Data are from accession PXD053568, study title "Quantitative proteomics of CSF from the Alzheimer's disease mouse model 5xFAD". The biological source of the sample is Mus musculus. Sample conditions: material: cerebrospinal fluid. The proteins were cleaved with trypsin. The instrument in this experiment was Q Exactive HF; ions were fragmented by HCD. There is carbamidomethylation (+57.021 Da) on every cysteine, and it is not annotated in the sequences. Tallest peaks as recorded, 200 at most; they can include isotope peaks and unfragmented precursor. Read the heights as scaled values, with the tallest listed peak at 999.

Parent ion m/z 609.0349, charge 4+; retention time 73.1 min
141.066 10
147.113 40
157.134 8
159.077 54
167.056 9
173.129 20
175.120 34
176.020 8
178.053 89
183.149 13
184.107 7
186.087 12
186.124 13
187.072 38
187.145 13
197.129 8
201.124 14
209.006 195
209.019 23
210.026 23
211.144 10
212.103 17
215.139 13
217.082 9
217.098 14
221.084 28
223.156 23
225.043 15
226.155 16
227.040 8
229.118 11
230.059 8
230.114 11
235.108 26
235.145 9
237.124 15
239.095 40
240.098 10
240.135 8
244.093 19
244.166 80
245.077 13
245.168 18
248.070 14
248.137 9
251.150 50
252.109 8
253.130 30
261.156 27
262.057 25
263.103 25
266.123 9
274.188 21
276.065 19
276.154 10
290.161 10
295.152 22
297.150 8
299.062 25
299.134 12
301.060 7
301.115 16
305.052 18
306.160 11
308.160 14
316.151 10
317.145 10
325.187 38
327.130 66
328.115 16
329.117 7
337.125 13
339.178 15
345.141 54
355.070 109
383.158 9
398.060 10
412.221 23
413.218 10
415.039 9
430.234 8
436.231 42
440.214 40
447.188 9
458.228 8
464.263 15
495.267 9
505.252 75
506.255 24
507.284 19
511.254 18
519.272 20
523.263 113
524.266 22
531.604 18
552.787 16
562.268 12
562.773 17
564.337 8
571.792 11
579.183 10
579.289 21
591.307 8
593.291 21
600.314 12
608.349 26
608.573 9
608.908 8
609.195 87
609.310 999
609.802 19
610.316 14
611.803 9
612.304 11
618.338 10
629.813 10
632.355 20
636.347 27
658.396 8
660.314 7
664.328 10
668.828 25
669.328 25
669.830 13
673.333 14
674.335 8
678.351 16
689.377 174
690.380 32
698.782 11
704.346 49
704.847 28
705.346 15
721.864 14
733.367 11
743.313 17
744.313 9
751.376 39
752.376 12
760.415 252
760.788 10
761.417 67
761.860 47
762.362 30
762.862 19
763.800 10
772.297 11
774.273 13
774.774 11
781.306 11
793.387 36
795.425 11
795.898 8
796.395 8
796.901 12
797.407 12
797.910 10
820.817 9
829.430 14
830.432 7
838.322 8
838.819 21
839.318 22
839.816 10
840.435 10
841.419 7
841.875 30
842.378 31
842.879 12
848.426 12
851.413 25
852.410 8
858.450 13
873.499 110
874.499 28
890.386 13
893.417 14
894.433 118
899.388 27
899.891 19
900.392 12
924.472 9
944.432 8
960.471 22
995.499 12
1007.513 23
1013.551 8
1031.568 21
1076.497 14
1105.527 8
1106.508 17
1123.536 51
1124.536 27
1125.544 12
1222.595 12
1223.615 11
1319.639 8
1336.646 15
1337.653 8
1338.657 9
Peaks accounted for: 147.11 [y1] | 261.16 [y2] | 673.33 [y5] | 829.43 [y6] | 960.47 [y7] | 1123.54 [y8] | 562.27 [y8(2+)] | 1222.60 [y9] | 611.80 [y9(2+)] | 1336.65 [y10] | 668.83 [y10(2+)] | 704.35 [y11(2+)] | 761.86 [y12(2+)] | 841.88 [y13(2+)] | 899.39 [y14(2+)] | 251.15 [b2] | 436.23 [b4] | 523.26 [b5] | 636.35 [b6] | 751.38 [b7] | 1105.53 [y8-H2O] | 1106.51 [y8-NH3] | 660.31 [y10-NH3(2+)] | 890.39 [y14-H2O(2+)] | 290.16 [b3-H2O] | 505.25 [b5-H2O] | 253.13 [b5-H2O(2+)] | 618.34 [b6-H2O] | 733.37 [b7-H2O] | 223.16 [a2] | 495.27 [a5] | 608.35 [a6] | 301.12 [int(N(deam)AN)] | 316.15 [int(SLD)] | 506.26 [b5-H2O 13C] | 524.27 [b5 13C] | 562.77 [y8(2+) 13C] | 612.30 [y9(2+) 13C] | 669.33 [y10(2+) 13C] | 669.83 [y10(2+) 13C2] | 674.34 [y5 13C] | 704.85 [y11(2+) 13C] | 705.35 [y11(2+) 13C2] | 752.38 [b7 13C] | 762.36 [y12(2+) 13C] | 762.86 [y12(2+) 13C2] | 830.43 [y6 13C] | 842.38 [y13(2+) 13C] | 842.88 [y13(2+) 13C2] | 899.89 [y14(2+) 13C] | 900.39 [y14(2+) 13C2] | 1124.54 [y8 13C] | 1125.54 [y8 13C2] | 1337.65 [y10 13C] | 1338.66 [y10 13C2]
Shortlist: {"HLGQSLDCN(deam)ANVYMRPWENK": "almost certain, 99%"}
Molecular formula: C104H157N31O33S2 | Monoisotopic mass: 2432.1001 Da | Precursor mass error: +4.2 ppm | Explained intensity: 23% | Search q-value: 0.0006 | Precursor neutral mass: 2432.110 Da